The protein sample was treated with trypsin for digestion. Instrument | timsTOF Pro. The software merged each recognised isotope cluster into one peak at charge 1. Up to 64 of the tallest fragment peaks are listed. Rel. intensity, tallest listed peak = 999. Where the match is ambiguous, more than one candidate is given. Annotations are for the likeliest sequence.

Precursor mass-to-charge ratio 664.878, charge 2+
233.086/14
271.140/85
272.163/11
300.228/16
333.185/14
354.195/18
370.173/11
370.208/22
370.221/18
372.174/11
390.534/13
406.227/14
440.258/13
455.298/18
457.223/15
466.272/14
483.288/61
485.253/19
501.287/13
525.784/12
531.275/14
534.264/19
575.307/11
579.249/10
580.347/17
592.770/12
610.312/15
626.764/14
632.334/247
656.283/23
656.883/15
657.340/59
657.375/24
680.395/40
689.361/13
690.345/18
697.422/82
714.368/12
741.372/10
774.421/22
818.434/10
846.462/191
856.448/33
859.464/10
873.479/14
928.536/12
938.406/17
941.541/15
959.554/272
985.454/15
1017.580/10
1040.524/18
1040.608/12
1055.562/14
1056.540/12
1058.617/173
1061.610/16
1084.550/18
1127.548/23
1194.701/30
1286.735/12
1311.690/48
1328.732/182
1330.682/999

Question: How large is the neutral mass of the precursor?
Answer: Using (m/z − 1.00728) × 2, the mass is 1327.741 Da.

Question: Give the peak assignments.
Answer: y3 +SAR (333.185) | y5 +EL (575.307) | y6 +G (632.334) | y7 +K[+86.0368] (846.462) | y8 +L (959.554) | y9 +V (1058.617) | b3 +GNV (271.140) | b4 +V (370.208) | b5 +L (483.288) | b6 +K[+86.0368] (697.422) | y8-H2O (941.541) | y9-H2O (1040.608) | b5-NH3 (466.272) | b6-NH3 (680.395) | a5 (455.298)

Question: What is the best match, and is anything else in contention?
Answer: GNVVLK[+86.0368]GELSAR
ID confidence: 90%

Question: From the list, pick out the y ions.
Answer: y3, y5, y6, y7, y8 and y9.

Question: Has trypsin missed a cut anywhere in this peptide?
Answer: No missed sites.

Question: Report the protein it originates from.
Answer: Rab3 GTPase-activating protein catalytic subunit (Rab3gap1, Q80UJ7), residues 717 to 728.

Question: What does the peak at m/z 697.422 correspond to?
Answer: The annotation at m/z 697.422 is b6, which stands for the first 6 residues (GNVVLK), charge 1+.